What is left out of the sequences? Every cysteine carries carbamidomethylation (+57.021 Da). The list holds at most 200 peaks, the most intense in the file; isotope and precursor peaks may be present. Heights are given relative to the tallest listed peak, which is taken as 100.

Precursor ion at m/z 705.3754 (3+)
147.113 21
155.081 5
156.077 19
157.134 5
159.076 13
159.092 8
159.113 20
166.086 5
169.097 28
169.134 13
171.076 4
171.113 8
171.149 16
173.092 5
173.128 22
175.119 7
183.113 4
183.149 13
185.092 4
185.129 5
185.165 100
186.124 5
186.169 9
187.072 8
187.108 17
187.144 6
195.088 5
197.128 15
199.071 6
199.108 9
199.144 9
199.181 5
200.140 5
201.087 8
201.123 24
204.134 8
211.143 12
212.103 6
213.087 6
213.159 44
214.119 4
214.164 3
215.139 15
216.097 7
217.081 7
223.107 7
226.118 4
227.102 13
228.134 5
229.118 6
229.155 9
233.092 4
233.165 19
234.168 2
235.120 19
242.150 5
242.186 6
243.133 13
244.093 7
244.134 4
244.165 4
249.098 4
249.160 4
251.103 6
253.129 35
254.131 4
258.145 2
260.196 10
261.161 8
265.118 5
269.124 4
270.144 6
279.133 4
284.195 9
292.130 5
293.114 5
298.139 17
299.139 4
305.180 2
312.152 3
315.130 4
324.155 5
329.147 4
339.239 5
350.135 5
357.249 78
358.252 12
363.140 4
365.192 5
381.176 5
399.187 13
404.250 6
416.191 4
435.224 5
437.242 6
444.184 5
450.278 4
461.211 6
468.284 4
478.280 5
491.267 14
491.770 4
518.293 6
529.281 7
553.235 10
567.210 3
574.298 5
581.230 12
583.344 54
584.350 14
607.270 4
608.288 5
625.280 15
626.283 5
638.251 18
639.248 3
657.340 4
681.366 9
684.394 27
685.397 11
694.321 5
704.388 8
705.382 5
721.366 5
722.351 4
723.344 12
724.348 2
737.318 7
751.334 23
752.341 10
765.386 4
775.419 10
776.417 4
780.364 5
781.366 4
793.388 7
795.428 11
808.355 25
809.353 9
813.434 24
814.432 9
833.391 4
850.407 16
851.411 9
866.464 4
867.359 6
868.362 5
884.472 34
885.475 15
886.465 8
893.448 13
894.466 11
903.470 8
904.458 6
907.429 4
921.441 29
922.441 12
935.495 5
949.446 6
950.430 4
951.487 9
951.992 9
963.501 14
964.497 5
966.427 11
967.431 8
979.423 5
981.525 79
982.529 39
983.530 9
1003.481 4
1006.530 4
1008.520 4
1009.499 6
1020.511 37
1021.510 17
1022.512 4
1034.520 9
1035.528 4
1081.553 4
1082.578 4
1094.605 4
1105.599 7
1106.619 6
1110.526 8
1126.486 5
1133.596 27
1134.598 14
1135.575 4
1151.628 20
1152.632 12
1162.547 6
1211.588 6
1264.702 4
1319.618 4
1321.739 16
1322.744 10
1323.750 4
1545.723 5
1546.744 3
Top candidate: VLAENEHGIGLPAETPEPLK [99%]
Theoretical neutral mass: 2113.1055 Da
Precursor mass error: -0.5 ppm
From protein: Titin isoform X1 (ttn.2, A0AC58GHF7)
Residues: 21805-21824
Species: Danio rerio
Residues the ladder does not order: V1-L2, E4-H7, P16-E17
Fragment annotation:
185.165 → a2+
981.525 → y9+
357.249 → y3+
583.344 → y5+
213.159 → b2+
982.529 → y9+ M+1
1020.511 → b10+
884.472 → y8+
169.097 → int. PA
1133.596 → b11+
684.394 → y6+
813.434 → y7+
147.113 → y1+
1151.628 → y11+
1021.510 → b10+ M+1
298.139 → int. PAE
1321.739 → y13+
850.407 → b8+
885.475 → y8+ M+1
625.280 → int. PAETPE
1134.598 → b11+ M+1
584.350 → y5+ M+1
491.267 → y9++
227.102 → int. PE
399.187 → int. PAET
183.149 → int. LP-CO
211.143 → int. LP
358.252 → y3+ M+1
1152.632 → y11+ M+1
685.397 → y6+ M+1
795.428 → y7-H2O+
1322.744 → y13+ M+1
260.196 → y2+
814.432 → y7+ M+1
199.108 → int. TP
951.992 → y18++ M+1
284.195 → b3+
851.411 → b8+ M+1
186.169 → a2+ M+1
983.530 → y9+ M+2
951.487 → y18++
171.113 → int. GI
201.087 → int. AE
793.388 → b7+
244.093 → int. EN
1105.599 → a11+
216.097 → int. EN-CO
437.242 → int. PEPL
242.186 → y2-H2O+
173.092 → int. AE-CO
195.088 → int. HG
324.155 → int. PEP
157.134 → int. LA-CO
339.239 → y3-H2O+
228.134 → int. GIG
185.129 → int. LA
626.283 → int. PAETPE M+1
365.192 → int. HGIG
765.386 → a7+
315.130 → int. AEN
1003.481 → b10-NH3+
491.770 → y9++ M+1
866.464 → y8-H2O+
468.284 → y4-H2O+
1094.605 → y10+
1022.512 → b10+ M+2
1323.750 → y13+ M+2
214.164 → b2+ M+1

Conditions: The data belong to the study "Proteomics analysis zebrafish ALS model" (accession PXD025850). The sample material stems from Danio rerio. Sample details: material: whole larvae; time: 6 days post fertilization. The protease here was trypsin. The instrument was Q Exactive.